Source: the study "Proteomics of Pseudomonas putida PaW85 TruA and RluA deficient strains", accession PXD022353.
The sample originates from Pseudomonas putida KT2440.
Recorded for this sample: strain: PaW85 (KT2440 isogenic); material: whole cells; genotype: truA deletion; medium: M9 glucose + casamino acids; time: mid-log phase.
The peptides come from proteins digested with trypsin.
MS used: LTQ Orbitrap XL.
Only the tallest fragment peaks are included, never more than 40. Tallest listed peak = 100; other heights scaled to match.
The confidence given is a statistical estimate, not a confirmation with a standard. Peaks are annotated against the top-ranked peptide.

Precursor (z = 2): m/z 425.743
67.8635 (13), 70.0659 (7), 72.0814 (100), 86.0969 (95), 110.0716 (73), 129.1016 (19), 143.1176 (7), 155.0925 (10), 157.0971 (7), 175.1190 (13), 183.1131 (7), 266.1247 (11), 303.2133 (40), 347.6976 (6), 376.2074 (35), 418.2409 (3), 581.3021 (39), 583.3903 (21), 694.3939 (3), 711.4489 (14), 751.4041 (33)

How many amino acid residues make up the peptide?
7 amino acid residues.

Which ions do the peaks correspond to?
[(175.12, "y1 +R"), (303.21, "y2 +K"), (418.24, "y3 +D"), (581.30, "y4 +Y"), (694.39, "y5 +I"), (347.70, "y5++"), (751.40, "y6 +G"), (376.21, "y6++"), (157.10, "b2 +VG"), (129.10, "a2"), (72.08, "imm(V)"), (86.10, "imm(L/I)")]

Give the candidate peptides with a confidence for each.
VGIYDKR (0.99)